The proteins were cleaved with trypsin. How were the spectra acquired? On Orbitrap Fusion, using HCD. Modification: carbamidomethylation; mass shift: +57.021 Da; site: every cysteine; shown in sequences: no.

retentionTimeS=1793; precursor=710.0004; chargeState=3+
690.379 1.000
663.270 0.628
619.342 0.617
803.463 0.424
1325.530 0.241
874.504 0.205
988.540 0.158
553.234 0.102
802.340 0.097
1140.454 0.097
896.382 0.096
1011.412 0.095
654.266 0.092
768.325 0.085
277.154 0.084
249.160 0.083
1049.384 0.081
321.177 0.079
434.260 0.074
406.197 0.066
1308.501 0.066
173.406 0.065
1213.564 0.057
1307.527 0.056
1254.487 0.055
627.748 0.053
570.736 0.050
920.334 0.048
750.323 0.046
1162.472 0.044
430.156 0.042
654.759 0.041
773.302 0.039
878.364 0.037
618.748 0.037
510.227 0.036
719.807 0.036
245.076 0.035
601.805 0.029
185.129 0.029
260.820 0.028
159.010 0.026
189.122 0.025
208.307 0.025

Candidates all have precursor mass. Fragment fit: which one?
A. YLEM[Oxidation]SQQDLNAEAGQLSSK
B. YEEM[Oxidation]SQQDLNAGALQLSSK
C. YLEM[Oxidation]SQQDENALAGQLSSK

The answer is C, YLEM[Oxidation]SQQDENALAGQLSSK. Ion matches (b and y): 10 for A, 8 for B and 16 for C.

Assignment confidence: high, 99%
Annotation: int AL 185.129; int DE 245.076; a2 249.160; b2 277.154; y3 321.177; b3 406.197; int DENA 430.156; y4 434.260; b4 553.234; y6 619.342; y7 690.379; b6 768.325; y8 803.463; y9 874.504; b7-H2O 878.364; b7 896.382; y10 988.540; b8 1011.412; b9 1140.454; b10 1254.487; b11-H2O 1307.527; b11-NH3 1308.501; b11 1325.530